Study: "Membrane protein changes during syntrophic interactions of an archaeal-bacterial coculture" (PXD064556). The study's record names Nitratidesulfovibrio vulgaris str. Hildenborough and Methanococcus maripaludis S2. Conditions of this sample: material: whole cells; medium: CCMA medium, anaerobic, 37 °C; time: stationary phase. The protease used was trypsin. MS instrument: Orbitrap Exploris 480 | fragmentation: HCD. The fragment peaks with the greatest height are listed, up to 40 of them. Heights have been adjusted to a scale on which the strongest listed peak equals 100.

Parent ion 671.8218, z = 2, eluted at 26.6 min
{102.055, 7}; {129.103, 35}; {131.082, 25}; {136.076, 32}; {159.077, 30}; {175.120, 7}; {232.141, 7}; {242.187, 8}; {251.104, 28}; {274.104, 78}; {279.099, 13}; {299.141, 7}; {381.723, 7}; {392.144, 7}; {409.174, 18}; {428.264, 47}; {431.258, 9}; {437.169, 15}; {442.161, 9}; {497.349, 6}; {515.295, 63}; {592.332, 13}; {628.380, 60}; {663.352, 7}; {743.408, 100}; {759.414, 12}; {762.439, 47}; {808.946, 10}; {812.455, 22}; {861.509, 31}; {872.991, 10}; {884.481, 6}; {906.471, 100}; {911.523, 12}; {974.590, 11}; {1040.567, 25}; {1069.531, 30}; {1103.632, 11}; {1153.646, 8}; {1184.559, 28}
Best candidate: SADYYDLSPVGR (99%)
Mods: none
Mass error: +6.7 ppm
Share of listed intensity explained: 69%
Backbone bonds with an ion: 9 of 11
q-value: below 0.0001
From protein: DNA-directed RNA polymerase subunit beta (rpoB, Q727C7)
Protein's organism: Nitratidesulfovibrio vulgaris
Observed mass: 1341.629 Da
Order not shown by the fragments: S1-A2, P9-V10
Peaks accounted for: 131.082 is a(2), 136.076 is imm(Y), 159.077 is b(2), 175.120 is y(1), 232.141 is y(2), 251.104 is internal DY-CO, 274.104 is b(3), 279.099 is internal DY, 409.174 is a(4), 428.264 is y(4), 437.169 is b(4), 442.161 is internal DYY, 515.295 is y(5), 628.380 is y(6), 743.408 is y(7), 906.471 is y(8), 1069.531 is y(9), 1184.559 is y(10)
Likely co-fragmented peptide: GVIKVGEEVEIVGIKDTTK [z=3] - 497.349 is b(5), 592.332 is y(5), 762.439 is y(7), 812.455 is b(8), 861.509 is y(8), 911.523 is b(9), 974.590 is y(9), 1040.567 is b(10), 1103.632 is y(10), 1153.646 is b(11)